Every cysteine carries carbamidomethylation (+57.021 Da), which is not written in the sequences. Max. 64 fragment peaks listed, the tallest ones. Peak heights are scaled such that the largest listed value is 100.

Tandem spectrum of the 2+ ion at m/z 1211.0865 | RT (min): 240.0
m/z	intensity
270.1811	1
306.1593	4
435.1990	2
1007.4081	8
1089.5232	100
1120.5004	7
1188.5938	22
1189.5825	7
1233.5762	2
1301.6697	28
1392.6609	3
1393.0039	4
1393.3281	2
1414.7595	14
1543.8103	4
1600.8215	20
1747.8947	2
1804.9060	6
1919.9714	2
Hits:
  LAGMEDGFGEILVPTEEVVEMR | very strong, 99%
PTMs: none | Calculated monoisotopic mass: 2420.1603 Da | Precursor mass error: -0.8 ppm | Share of listed intensity explained: 93% | Backbone bonds with an ion: 11 of 21 | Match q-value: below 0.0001 | Protein: Transcription termination/antitermination protein NusG (nusG, Q88QP6) | Residues the ladder does not order: L1-E5, P14-V19, M21-R22
Fragment matches:
270.1811	1	none
306.1593	4	y2
435.1990	2	y3
1007.4081	8	b10
1089.5232	100	y9
1120.5004	7	b11
1188.5938	22	y10
1189.5825	7	none
1233.5762	2	b12
1301.6697	28	y11
1392.6609	3	none
1393.0039	4	none
1393.3281	2	none
1414.7595	14	y12
1543.8103	4	y13
1600.8215	20	y14
1747.8947	2	y15
1804.9060	6	y16
1919.9714	2	y17

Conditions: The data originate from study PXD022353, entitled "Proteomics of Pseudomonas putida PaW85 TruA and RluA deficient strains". Sample from Pseudomonas putida KT2440. Experimental condition: strain: PaW85 (KT2440 isogenic); material: whole cells; genotype: wild type; medium: M9 glucose + casamino acids; time: mid-log phase. Digestion was done with trypsin. Spectrometer: LTQ Orbitrap XL.